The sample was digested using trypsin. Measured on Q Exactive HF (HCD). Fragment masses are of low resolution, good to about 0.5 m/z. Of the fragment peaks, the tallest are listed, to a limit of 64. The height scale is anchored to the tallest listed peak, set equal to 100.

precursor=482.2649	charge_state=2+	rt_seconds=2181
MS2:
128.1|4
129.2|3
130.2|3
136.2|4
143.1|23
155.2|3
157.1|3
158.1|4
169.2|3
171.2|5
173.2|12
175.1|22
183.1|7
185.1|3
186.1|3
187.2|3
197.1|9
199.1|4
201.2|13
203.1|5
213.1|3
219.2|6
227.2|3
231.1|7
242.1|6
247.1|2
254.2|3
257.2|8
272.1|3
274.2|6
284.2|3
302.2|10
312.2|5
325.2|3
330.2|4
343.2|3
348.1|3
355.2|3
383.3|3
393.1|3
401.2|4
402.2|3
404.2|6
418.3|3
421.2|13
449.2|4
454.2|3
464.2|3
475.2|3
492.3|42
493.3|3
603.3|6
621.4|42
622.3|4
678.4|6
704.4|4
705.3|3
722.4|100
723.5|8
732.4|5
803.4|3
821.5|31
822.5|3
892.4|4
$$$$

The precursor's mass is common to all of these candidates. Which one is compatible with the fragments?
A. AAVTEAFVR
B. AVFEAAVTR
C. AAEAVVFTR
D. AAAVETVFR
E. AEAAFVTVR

(A)
The matched b and y ions number 12 for A, 3 for B, 7 for C, 5 for D and 7 for E.

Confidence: firm
Fragment annotation: b2 (143.1); y1-NH3 (158.1); y1 (175.1); b3 (242.1); y2-NH3 (257.2); y2 (274.2); y5-H2O++ (302.2); b4-H2O (325.2); b4 (343.2); y3-NH3 (404.2); y3 (421.2); b5-H2O (454.2); y4 (492.3); y4 iso1 (493.3); y5-H2O (603.3); y5 (621.4); y5 iso1 (622.3); y6-H2O (704.4); y6 (722.4); y6 iso1 (723.5); y7-H2O (803.4); y7 (821.5); y7 iso1 (822.5); y8 (892.4)